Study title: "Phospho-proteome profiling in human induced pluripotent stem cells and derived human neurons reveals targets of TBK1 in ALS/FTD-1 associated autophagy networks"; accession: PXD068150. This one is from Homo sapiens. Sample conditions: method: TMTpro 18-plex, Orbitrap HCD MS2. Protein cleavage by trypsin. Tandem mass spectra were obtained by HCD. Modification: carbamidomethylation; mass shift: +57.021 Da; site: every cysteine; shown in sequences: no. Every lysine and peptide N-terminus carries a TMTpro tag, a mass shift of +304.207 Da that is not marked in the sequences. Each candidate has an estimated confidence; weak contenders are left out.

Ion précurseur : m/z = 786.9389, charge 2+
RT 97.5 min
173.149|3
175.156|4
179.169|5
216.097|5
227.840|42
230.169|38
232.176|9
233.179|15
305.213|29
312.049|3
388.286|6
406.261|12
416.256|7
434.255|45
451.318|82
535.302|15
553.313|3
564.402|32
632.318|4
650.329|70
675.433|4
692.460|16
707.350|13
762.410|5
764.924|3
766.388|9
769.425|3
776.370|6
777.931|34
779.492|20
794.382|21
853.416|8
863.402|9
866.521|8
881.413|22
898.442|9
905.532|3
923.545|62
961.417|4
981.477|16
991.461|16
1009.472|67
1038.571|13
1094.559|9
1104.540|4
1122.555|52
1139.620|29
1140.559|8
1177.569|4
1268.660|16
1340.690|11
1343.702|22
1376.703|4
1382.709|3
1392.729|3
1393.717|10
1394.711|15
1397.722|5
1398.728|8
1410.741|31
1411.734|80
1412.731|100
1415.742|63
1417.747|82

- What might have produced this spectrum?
  ETDGSSQIK
Estimated probability: 0.99
Runners-up: none close

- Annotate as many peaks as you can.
  int(SQ) 216.097; whole tag 305.213; a1 406.261; b1 434.255; y1 451.318; b2 535.302; y2 564.402; b3-H2O 632.318; b3 650.329; y3-NH3 675.433; y3 692.460; b4 707.350; a5 766.388; b5-H2O 776.370; prec-H2O 2+ 777.931; y4 779.492; b5 794.382; a6 853.416; b6-H2O 863.402; y5 866.521; b6 881.413; y6-H2O 905.532; y6 923.545; a7 981.477; b7-H2O 991.461; b7 1009.472; y7 1038.571; a8 1094.559; b8-H2O 1104.540; b8 1122.555; y8 1139.620

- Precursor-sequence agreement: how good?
  The deviation from the calculated m/z of 786.9399 is -1.2 ppm.

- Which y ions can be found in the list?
  y1, y2, y3, y4, y5, y6, y7 and y8.